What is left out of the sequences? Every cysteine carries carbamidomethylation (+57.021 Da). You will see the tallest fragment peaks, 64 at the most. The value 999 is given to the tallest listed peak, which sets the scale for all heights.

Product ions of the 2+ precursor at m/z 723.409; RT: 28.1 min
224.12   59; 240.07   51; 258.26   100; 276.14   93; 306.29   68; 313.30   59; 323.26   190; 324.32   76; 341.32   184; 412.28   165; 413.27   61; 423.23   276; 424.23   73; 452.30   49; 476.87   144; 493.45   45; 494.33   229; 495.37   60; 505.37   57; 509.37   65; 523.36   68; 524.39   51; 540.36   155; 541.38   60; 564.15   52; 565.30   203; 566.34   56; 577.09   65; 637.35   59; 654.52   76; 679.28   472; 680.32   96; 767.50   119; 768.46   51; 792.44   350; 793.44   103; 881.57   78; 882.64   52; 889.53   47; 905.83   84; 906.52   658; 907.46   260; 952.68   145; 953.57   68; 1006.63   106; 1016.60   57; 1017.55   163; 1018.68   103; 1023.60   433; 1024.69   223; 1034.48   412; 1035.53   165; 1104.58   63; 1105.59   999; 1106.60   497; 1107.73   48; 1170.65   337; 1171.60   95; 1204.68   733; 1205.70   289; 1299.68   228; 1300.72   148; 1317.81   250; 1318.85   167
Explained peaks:
- y2, 276.14
- y3, 423.23
- y4, 494.33
- y5, 565.30
- y6, 679.28
- y7, 792.44
- y8, 906.52
- y9, 1034.48
- y10, 1105.59
- y11, 1204.68
- y12, 1317.81
- b3, 341.32
- b4, 412.28
- b5, 540.36
- b6, 654.52
- b7, 767.50
- b8, 881.57
- b9, 952.68
- b9^2+, 476.87
- b10, 1023.60
- b11, 1170.65
- b12, 1299.68
- y8-NH3, 889.53
- y9-H2O, 1016.60
- y9-NH3, 1017.55
- b2-H2O, 224.12
- b3-H2O, 323.26
- b5-NH3, 523.36
- b6-NH3, 637.35
- b10-NH3, 1006.63
- a3, 313.30
- b4 iso1, 413.27
- y3 iso1, 424.23
- y4 iso1, 495.37
- b5 iso1, 541.38
- y5 iso1, 566.34
- y6 iso1, 680.32
- b7 iso1, 768.46
- y7 iso1, 793.44
- b8 iso1, 882.64
- y8 iso1, 907.46
- b9 iso1, 953.57
- y9-NH3 iso1, 1018.68
- b10 iso1, 1024.69
- y9 iso1, 1035.53
- y10 iso1, 1106.60
- b11 iso1, 1171.60
- y11 iso1, 1205.70
- y12 iso1, 1318.85
Sequence: KLVAQNLNAAFQ[+0.9840]K
Probability: 0.99
Modified residues: deamidation on Q12
Calculated mass: 1444.8038 Da
Explained intensity: 91%
Bond coverage: 12 of 12
Residues whose order the peaks leave open: none

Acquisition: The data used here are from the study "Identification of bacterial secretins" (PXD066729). Sample details: organism: Myxococcus xanthus; strain: DK1622; material: cell envelope. Proteins were proteolysed with trypsin. Instrument: LTQ Orbitrap Elite; fragmentation: CID. The fragment scans are low resolution (about ±0.5 m/z).